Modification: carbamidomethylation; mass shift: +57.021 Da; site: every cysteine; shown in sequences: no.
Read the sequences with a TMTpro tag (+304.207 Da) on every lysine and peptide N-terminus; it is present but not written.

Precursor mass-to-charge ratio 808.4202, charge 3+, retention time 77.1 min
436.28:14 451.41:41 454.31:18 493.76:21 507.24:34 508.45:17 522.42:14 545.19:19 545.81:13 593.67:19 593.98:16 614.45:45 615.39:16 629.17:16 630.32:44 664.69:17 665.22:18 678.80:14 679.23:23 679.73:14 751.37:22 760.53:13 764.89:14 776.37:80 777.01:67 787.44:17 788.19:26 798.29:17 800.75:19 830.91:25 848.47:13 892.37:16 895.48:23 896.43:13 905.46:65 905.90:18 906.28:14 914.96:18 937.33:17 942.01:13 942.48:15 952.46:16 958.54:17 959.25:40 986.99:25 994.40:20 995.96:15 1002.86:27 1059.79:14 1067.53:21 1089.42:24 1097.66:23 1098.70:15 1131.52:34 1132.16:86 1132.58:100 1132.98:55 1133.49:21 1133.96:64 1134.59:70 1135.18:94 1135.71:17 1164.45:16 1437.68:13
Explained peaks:
- b1, 436.28
- y1, 451.41
- b2, 507.24
- y2, 614.45
- y2+i, 615.39
- y9²⁺, 630.32
- y3, 751.37
- y12²⁺, 764.89
- b5, 895.48
- b5+i, 896.43
- b15²⁺, 905.46
- b6, 952.46
- y15²⁺, 959.25
- b16²⁺, 986.99
- y16²⁺, 994.40
- y7, 1089.42
- b8, 1164.45
Candidate: MAPYQGPDAVPGALDYK + a sodium ion in place of a proton (+21.982 Da) (site open)
Estimated confidence: 0.90
Protein: Alpha-actinin-4 (ACTN4, O43707) | Protein's organism: Homo sapiens | Neutral mass: 2422.239 Da

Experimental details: Species of origin: Homo sapiens. Sample details: material: cultured cells; mixed conditions: mesothelioma patient-derived cell lines 7T, 8T, 13T and healthy primary control cells. Protein digestion was performed with trypsin. The fragmentation method was CID, and the measurements were made on Orbitrap Fusion Lumos. Fragment m/z values are accurate only to about 0.5.